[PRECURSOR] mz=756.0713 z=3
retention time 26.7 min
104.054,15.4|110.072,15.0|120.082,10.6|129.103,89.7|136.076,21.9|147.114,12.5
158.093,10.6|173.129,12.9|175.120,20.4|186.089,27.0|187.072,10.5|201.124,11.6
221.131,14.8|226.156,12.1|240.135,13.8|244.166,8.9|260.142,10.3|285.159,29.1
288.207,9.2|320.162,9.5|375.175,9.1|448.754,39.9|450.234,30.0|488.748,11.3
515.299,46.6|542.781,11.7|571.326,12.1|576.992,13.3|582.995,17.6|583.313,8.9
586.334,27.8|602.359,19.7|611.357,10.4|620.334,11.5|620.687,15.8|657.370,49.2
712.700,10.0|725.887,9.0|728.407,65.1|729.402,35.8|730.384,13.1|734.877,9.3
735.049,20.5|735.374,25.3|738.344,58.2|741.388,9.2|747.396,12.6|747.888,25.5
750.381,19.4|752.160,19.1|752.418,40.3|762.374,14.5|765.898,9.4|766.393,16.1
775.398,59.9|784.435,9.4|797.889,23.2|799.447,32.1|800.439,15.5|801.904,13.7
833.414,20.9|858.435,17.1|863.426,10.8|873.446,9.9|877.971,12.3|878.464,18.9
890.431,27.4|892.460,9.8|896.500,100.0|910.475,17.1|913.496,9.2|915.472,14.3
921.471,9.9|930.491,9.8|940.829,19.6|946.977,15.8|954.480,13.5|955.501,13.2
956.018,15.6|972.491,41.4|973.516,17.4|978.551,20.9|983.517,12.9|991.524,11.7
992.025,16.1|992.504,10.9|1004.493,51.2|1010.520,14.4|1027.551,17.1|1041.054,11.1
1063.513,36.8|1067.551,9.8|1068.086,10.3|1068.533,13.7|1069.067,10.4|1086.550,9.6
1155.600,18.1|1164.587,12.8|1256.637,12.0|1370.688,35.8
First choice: NAVAAARELMGATNPAAAAPGSVR
Confidence: 99%
Molecular formula: C94H160N32O31S
Calculated mass: 2265.1648 Da
Backbone bonds with an ion: 15 of 23
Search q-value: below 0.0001
Protein match: Nucleoside diphosphate kinase (ndk, A0A8S0X3A2)
Measured neutral mass: 2265.192 Da
Stretches of unproven order: N1-A2, A5-L9, P20-V23
What each peak is: y1 at 175.120; y5 at 515.299; y6 at 586.334; y7 at 657.370; y8 at 728.407; y9 at 799.447; y14++ at 620.334; y20++ at 956.018; y21++ at 991.524; y22++ at 1041.054; b2 at 186.089; b3 at 285.159; b9 at 896.500; b9++ at 448.754; b10 at 1027.551; b11++ at 542.781; b12 at 1155.600; b13 at 1256.637; b14 at 1370.688; y13-NH3++ at 583.313; b8-NH3 at 766.393; b10-NH3 at 1010.520; b11-NH3 at 1067.551; a2 at 158.093; precursor-NH3+++ at 750.381; int PAA at 240.135; immonium M at 104.054; y21++ 13C at 992.025

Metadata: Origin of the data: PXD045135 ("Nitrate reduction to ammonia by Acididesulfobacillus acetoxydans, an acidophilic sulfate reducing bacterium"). The sample was prepared from Acididesulfobacillus acetoxydans. Recorded for this sample: strain: DSM 29876; material: cells; medium: anoxic basal medium with glycerol and yeast extract; time: mid-exponential phase; treatment: sulfate as electron acceptor (20 mM sulfate). Digested with trypsin. Measured on Orbitrap Exploris 480 (HCD).